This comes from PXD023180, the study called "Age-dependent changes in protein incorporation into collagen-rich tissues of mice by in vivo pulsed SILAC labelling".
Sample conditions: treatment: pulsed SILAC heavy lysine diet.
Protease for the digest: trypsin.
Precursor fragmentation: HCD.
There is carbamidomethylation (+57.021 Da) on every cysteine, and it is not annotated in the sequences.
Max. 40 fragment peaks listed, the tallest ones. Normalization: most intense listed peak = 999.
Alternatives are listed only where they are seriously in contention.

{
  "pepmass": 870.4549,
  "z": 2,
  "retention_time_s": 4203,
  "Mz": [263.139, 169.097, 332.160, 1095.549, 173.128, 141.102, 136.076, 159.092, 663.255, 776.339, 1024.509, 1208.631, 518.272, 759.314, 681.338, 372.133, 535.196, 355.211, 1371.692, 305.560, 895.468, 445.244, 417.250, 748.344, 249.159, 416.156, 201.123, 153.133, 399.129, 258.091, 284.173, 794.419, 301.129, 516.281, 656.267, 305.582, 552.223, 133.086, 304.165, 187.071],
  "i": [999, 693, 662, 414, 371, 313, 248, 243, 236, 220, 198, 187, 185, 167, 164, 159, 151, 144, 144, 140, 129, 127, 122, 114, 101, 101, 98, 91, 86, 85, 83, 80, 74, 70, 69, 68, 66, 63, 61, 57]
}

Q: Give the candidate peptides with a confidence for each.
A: {"SIPAYLAETLYYAMK[+6.0201]": "very high"}

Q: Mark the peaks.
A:
m/z 136.076: imm Y
m/z 153.133: y1+
m/z 173.128: a2+
m/z 201.123: b2+
m/z 284.173: y2+
m/z 332.160: internal PAY
m/z 355.211: y3+
m/z 445.244: internal IPAY
m/z 516.281: internal PAYLA
m/z 518.272: y4+
m/z 681.338: y5+
m/z 794.419: y6+
m/z 895.468: y7+
m/z 1024.509: y8+
m/z 1095.549: y9+
m/z 1208.631: y10+
m/z 1371.692: y11+

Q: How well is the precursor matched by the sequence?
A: Calculation gives m/z 870.4546, hence an error of +0.3 ppm.